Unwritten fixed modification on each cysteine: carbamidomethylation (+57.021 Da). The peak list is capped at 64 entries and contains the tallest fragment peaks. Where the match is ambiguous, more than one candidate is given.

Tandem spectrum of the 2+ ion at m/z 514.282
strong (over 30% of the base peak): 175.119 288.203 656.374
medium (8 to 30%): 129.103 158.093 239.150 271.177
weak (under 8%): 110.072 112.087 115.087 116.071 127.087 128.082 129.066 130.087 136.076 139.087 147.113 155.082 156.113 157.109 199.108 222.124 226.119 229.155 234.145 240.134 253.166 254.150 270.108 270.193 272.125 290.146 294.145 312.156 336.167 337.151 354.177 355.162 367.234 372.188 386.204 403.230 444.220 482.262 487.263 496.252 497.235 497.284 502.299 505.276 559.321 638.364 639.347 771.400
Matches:
  QKDPGVLDR, 0.99
PTMs: none
Molecular formula: C43H74N14O15
Bonds covered: 7 of 8
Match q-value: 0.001
Source protein: Protein S100-A11 (S100a11, P50543)
Position in protein: 49-57
Fragment matches:
y6: 656.374
y1: 175.119
y1-NH3: 158.093
b2-H2O: 239.150
b3-NH3: 355.162
b2-NH3: 240.134
y5: 559.321
y3: 403.230
y7: 771.400
internal-PG: 155.082
imm. R-NH3: 112.087
b3-H2O: 354.177
internal-PGV: 254.150
precursor-H2O++: 505.276
y4: 502.299
y1-H2O: 157.109
y2: 290.146
y7++: 386.204
b4-H2O++: 226.119
b3: 372.188
y6-NH3: 639.347
internal-PG-CO: 127.087
internal-PGVLD: 482.262
internal-DPG: 270.108
internal-PGVL: 367.234
y6-H2O: 638.364

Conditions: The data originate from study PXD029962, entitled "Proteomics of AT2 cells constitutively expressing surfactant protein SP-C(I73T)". The biological source of the sample is Mus musculus. Sample conditions: strain: C57BL/6J; material: isolated lung alveolar type 2 cells; genotype: wild type (WT/CreERT). Proteolysis: trypsin. MS2 spectra: HCD, acquired on Q Exactive HF.